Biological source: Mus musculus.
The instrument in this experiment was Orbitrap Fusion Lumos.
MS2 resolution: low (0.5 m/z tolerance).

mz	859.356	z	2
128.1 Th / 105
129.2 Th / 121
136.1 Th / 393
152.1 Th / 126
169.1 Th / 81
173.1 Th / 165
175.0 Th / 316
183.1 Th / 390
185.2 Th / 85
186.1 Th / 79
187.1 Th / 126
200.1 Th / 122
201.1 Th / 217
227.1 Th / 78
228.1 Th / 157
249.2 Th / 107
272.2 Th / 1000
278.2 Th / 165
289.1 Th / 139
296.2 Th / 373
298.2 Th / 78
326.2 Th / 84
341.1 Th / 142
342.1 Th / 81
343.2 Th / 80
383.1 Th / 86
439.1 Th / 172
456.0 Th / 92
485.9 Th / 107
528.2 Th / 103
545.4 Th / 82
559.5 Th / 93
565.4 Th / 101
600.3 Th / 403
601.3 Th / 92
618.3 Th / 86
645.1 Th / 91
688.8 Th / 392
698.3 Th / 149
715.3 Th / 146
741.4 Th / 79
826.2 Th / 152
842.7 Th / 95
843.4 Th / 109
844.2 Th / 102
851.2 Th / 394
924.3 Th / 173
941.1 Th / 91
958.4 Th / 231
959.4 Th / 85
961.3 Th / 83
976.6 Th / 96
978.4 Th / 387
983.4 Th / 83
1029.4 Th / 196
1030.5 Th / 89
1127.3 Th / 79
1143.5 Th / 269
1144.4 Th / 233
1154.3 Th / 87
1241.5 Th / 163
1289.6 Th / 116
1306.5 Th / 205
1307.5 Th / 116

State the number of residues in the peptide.
The peptide is 15 residues long.

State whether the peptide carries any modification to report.
Yes, it bears phosphorylation on S13.

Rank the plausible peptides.
- VTLYNADQDGSDS[+79.9663]PR [98%]

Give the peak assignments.
136.1 Y immonium | 173.1 a2+ | 175.0 y1+ | 183.1 b2-H2O+ | 201.1 b2+ | 272.2 y2+ | 296.2 b3-H2O+ | 341.1 y3-H3PO4+ | 439.1 y3+ | 600.3 y6-H3PO4+ | 601.3 y6-H3PO4+ iso1 | 698.3 y6+ | 715.3 y7-H3PO4+ | 843.4 y8-H3PO4+ | 851.2 precursor-NH3++ | 924.3 y8-NH3+ | 958.4 y9-H3PO4+ | 959.4 y9-H3PO4+ iso1 | 1029.4 y10-H3PO4+ | 1030.5 y10-H3PO4+ iso1 | 1127.3 y10+ | 1143.5 y11-H3PO4+ | 1144.4 y11-H3PO4+ iso1 | 1241.5 y11+ | 1306.5 y12-H3PO4+ | 1307.5 y12-H3PO4+ iso1

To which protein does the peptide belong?
Forkhead box protein J3 (Foxj3, Q8BUR3), residues 211 to 225.

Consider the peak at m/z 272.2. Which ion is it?
For m/z 272.2, the assignment is y2+: the last 2 residues (PR), charge 1+.